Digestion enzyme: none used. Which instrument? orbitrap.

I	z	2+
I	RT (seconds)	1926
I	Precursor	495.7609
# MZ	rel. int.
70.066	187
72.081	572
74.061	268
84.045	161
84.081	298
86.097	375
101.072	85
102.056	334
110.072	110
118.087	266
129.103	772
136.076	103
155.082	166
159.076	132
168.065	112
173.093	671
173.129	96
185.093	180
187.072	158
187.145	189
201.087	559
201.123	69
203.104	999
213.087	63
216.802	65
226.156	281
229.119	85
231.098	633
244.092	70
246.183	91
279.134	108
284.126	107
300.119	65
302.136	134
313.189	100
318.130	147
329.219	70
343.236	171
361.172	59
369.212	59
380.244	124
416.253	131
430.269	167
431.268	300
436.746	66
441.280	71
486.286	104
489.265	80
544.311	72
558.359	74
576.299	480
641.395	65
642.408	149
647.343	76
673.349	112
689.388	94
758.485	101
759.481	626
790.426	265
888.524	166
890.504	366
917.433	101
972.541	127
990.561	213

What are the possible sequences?
* AETLSKNEV [near certain]

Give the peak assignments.
a2	173.09
immonium V	72.08
b2	201.09
y5	576.30
immonium L/I	86.10
immonium E	102.06
immonium K-NH3	84.08
immonium T	74.06
y1	118.09
y7	790.43
immonium E-H2O	84.05
b3	302.14
b3-H2O	284.13
y6	689.39
y2-H2O	229.12
y4	489.27
int(LSK)	329.22
y3	361.17
Probably co-isolated: TESLKSPKV/2 at m/z 494.79, with b2 231.10, y2 246.18, b3 318.13, y3 343.24, y4 430.27, y5 558.36